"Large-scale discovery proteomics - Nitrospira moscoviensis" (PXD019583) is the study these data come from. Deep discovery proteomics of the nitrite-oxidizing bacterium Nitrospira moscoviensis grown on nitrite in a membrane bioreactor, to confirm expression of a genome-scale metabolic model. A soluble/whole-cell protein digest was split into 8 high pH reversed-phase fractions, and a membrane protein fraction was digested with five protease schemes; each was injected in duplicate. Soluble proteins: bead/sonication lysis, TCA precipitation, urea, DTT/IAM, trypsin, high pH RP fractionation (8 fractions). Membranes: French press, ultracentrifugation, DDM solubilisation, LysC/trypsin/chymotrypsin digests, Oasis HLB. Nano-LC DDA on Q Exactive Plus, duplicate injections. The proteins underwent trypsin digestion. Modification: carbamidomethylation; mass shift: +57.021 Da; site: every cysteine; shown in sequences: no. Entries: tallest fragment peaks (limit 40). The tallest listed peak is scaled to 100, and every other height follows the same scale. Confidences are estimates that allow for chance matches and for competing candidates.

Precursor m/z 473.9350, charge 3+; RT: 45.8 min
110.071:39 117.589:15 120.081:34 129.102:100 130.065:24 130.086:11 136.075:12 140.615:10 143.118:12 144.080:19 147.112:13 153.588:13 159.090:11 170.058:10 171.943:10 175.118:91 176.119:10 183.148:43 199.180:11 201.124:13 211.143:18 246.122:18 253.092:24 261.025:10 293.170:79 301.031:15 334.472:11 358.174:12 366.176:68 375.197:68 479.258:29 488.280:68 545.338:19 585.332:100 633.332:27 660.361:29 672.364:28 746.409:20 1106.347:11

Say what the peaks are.
585.332 y(5) | 175.118 y(1) | 293.170 y(5)^2+ | 375.197 y(3) | 488.280 y(4) | 366.176 b(3) | 183.148 internal-PL-28 | 110.071 imm(H) | 479.258 b(4) | 253.092 internal-DH | 746.409 b(7)-18 | 211.143 internal-PL | 201.124 a(2) | 358.174 y(3)-17

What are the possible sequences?
IDHILATAPLAER - 99%

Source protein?
Exodeoxyribonuclease III (xthA, A0A0K2GJN9), residues 217 to 229.

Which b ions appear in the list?
b3 and b4.

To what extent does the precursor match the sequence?
By calculation the m/z is 473.9367, which means an error of -3.5 ppm.

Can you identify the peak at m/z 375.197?
The ion y(3) accounts for m/z 375.197: the last 3 residues (AER), charge 1+.